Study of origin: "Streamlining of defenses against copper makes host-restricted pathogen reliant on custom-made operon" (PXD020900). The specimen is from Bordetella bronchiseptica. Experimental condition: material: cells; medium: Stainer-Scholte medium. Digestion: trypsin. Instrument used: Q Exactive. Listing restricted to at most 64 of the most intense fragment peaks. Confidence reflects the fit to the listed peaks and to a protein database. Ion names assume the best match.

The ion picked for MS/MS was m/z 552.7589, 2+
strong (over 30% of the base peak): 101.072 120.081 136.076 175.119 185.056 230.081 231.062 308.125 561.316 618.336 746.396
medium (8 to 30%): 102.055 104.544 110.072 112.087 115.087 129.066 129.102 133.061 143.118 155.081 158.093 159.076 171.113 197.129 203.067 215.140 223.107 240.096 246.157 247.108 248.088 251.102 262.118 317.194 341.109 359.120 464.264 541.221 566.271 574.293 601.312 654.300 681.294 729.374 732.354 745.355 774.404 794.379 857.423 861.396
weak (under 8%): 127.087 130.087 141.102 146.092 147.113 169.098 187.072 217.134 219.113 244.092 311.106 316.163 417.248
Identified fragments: 175.119 (y1 +R), 246.157 (y2 +A), 317.194 (y3 +A), 464.264 (y4 +F), 561.316 (y5 +P), 618.336 (y6 +G), 746.396 (y7 +Q), 231.062 (b2 +DD), 359.120 (b3 +Q), 158.093 (y1-NH3), 601.312 (y6-NH3), 729.374 (y7-NH3), 857.423 (y8-NH3), 341.109 (b3-H2O), 203.067 (a2), 101.072 (immonium Q), 112.087 (immonium R-NH3), 120.081 (immonium F)
Best candidate: DDQQGPFAAR (99%)
Modifications: none; Molecular formula: C46H69N15O17; Precursor error: +3.3 ppm; Share of listed intensity explained: 43%; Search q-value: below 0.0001; Order not shown by the fragments: none